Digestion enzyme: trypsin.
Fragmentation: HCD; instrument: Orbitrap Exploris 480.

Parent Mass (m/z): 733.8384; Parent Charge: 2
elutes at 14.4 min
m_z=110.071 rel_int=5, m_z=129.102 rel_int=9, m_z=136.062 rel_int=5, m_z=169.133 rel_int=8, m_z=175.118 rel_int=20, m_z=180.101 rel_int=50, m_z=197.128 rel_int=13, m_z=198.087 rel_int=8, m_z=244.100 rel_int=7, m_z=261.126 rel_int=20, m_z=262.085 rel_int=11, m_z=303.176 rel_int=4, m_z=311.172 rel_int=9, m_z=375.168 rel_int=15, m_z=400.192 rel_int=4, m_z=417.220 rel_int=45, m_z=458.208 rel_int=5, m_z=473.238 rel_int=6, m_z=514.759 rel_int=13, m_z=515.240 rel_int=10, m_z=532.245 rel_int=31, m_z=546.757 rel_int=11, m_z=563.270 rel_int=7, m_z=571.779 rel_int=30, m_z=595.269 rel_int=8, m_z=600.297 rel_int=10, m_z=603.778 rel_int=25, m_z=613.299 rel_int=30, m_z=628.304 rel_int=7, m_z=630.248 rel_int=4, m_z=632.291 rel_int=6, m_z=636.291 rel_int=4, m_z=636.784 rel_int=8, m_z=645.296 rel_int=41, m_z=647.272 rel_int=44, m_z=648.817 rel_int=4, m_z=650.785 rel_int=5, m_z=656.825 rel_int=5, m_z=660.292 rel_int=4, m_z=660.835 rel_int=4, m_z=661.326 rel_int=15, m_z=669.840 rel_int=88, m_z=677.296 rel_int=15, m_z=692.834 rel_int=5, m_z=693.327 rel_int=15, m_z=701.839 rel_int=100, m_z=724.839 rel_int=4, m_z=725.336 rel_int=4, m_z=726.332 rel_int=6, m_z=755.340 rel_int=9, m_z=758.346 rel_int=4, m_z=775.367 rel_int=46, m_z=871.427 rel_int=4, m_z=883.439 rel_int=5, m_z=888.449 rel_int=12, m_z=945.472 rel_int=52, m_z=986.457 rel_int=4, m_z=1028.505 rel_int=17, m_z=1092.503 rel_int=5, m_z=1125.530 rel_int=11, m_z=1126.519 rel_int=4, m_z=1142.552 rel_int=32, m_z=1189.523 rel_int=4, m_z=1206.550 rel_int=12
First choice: IM(ox)NM(ox)GLKDDNQR
Reliability: 0.99
Runners-up: none
Chemical formula: C57H99N19O22S2
Calculated monoisotopic mass: 1465.6653 Da
Matched intensity: 65%
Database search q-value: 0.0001
Fragment ions: [(701.839, "p-CH4SO++"), (945.472, "y(8)"), (775.367, "y(6)"), (417.220, "y(3)"), (647.272, "y(5)"), (645.296, "y(11)-CH4SO++"), (1142.552, "y(10)-CH4SO"), (532.245, "y(4)"), (571.779, "y(10)-CH4SO++"), (603.778, "y(10)++"), (175.118, "y(1)"), (261.126, "b(2)"), (1028.505, "y(9)-CH4SO"), (677.296, "y(11)++"), (375.168, "b(3)"), (514.759, "y(9)-CH4SO++"), (197.128, "b(2)-CH4SO"), (1206.550, "y(10)"), (888.449, "y(7)"), (546.757, "y(9)++"), (311.172, "b(3)-CH4SO"), (595.269, "y(10)-NH3++"), (473.238, "y(8)++"), (1092.503, "y(9)"), (458.208, "b(4)-CH4SO"), (630.248, "y(5)-NH3"), (725.336, "p-H2O++ M+1"), (986.457, "b(9)-CH4SO"), (400.192, "y(3)-NH3"), (1189.523, "y(10)-NH3"), (871.427, "y(7)-NH3"), (303.176, "y(2)"), (724.839, "p-H2O++"), (758.346, "y(6)-NH3")]